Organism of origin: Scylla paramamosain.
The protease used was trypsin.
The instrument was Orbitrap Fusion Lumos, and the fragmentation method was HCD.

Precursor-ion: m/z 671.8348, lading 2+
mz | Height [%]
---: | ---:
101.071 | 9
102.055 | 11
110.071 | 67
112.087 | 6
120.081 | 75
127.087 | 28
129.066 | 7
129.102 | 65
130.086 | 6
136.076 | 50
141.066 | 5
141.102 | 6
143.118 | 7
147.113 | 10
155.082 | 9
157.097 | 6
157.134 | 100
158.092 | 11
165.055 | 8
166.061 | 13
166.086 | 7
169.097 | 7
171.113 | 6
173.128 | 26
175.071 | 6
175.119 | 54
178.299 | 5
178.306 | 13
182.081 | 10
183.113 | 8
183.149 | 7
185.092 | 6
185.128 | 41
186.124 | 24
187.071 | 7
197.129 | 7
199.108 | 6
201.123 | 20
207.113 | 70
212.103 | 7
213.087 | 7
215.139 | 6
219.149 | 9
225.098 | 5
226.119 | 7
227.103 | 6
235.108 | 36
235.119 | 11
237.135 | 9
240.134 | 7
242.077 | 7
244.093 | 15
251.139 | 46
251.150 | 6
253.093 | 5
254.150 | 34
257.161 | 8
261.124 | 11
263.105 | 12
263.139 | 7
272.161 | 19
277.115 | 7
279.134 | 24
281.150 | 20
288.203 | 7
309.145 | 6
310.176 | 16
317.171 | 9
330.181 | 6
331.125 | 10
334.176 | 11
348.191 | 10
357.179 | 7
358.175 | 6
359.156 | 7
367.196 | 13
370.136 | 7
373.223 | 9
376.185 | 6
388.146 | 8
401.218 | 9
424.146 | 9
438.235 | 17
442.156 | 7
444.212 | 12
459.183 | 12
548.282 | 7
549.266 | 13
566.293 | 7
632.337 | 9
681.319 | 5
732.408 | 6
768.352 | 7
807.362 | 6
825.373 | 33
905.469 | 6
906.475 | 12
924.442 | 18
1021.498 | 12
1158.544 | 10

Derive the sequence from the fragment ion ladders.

A precursor at m/z 671.8348 with charge 2+ means a neutral mass of 1341.655 Da.

Reading from the C-terminal end, the y series starts at water plus a proton (19.018):
y1 182.081: +163.063 = Y
y2 310.176: +128.095 = K
y3 367.196: +57.020 = G
y4 438.235: +71.039 = A
y5 566.293: +128.058 = Q
y6 681.319: +115.026 = D
y7 768.352: +87.033 = S
y8 825.373: +57.021 = G
y9 924.442: +99.069 = V
y11 1158.544: +234.102 = a gap that could be A + Y, or F + S, or H + P
Difference between MH+ and the last y ion: 184.12 = a gap that could be A + L/I

b ladder (N-terminus first), start = proton (1.007):
b2 185.128: +184.121 = a gap that could be A + L/I
b3 272.161: +87.033 = S

Joining the ladders at b 272.161 and y 924.442: 147.07 = F

Combined: <184.121>SFVGSDQAGKY. These steps give only the mass of each gap.

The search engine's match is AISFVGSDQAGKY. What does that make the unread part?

AI weighs 184.121, for the gap of 184.121.
Calculated mass 1341.656 Da; observed 1341.655 Da.

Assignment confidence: 99%
Fragment matches: 101.071: imm. Q, 120.081: imm. F, 136.076: imm. Y, 157.134: a2, 182.081: y1, 185.128: b2, 254.150: b3-H2O, 257.161: AGK internal, 272.161: b3, 310.176: y2, 330.181: ISF-H2O internal, 331.125: SDQ internal, 334.176: SFV internal, 348.191: ISF internal, 359.156: VGSD internal, 367.196: y3, 388.146: GSDQ internal, 401.218: b4-H2O, 438.235: y4, 549.266: y5-NH3, 566.293: y5, 681.319: y6, 768.352: y7, 807.362: y8-H2O, 825.373: y8, 924.442: y9, 1158.544: y11